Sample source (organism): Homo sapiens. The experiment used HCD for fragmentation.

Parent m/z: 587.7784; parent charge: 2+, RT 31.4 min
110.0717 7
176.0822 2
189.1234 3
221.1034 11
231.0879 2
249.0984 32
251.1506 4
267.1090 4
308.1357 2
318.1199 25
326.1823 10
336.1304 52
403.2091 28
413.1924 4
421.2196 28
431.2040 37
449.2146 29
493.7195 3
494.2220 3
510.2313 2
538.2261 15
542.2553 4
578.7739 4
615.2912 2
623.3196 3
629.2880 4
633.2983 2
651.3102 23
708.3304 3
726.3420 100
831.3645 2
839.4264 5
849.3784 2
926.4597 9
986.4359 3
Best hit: (pyro)-QHSLPSSEHLG, 0.99
Modifications: cyclisation to pyroglutamate on the N-terminus; Calculated mass: 1173.5415 Da; Precursor mass error: +0.7 ppm; Explained intensity: 92%; Bonds covered: 7 of 10; Protein's organism: Homo sapiens; Residues the ladder does not order: Q1-H2, S7-E8, L10-G11
What each peak is: 110.0717 -> immonium H, 189.1234 -> y2, 221.1034 -> a2, 231.0879 -> b2-H2O, 249.0984 -> b2, 251.1506 -> HL internal, 267.1090 -> EH internal, 308.1357 -> a3, 318.1199 -> b3-H2O, 326.1823 -> y3, 336.1304 -> b3, 421.2196 -> a4, 431.2040 -> b4-H2O, 449.2146 -> b4, 493.7195 -> b9^2, 494.2220 -> b9^2 M+1, 538.2261 -> PSSEH internal, 542.2553 -> y5, 578.7739 -> precursor-H2O^2, 615.2912 -> b6-H2O, 629.2880 -> y6, 633.2983 -> b6, 651.3102 -> PSSEHL internal, 708.3304 -> y7-H2O, 726.3420 -> y7, 831.3645 -> b8-H2O, 839.4264 -> y8, 849.3784 -> b8, 926.4597 -> y9, 986.4359 -> b9